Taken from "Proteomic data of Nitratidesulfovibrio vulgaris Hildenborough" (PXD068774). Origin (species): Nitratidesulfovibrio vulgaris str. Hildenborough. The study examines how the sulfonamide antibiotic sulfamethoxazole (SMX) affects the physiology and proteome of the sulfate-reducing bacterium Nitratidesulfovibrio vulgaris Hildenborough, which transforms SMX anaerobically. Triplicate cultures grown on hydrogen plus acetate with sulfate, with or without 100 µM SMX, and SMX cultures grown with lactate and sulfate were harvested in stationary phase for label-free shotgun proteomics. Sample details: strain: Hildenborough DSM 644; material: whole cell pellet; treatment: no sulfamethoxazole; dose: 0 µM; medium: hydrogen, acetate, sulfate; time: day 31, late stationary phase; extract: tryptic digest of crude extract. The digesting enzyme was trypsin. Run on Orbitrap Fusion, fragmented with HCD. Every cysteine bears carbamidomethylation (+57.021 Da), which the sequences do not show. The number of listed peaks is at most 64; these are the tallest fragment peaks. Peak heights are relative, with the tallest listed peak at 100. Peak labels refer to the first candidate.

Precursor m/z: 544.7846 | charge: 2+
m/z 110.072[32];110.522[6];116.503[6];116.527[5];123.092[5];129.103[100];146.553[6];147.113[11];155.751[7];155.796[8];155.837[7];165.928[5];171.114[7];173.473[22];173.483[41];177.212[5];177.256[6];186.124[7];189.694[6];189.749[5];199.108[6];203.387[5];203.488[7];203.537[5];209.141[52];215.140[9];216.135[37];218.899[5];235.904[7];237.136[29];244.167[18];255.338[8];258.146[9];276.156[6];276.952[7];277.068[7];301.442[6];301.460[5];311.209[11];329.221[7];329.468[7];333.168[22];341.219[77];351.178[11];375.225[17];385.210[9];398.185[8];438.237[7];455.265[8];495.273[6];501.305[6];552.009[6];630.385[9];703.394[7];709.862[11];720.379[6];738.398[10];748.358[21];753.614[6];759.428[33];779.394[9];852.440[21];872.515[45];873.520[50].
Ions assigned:
mz,ion
147.113,y1
244.167,y2
341.219,y3
455.265,y4
738.398,y6
852.440,y7
237.136,b2
351.178,b3
748.358,b6
129.103,y1-H2O
438.237,y4-NH3
333.168,b3-H2O
209.141,a2
398.185,int. NPW
110.072,H immonium
Hits:
* HVNPWNPPK, 99%
Molecular formula: C51H73N15O12
Theoretical neutral mass: 1087.5563 Da
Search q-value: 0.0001
Source protein: Nitrate reductase, gamma subunit, putative (DVU_1290, Q72CJ3)
Protein positions: 293-301
Stretches of unproven order: H1-V2, P4-W5
Apparently also in the isolation window: SKIEAALVEK/2 at m/z 544.32, with b2 216.135, y2 276.156, b3 329.221, y3 375.225, y6 630.385, y7 759.428, y8 872.515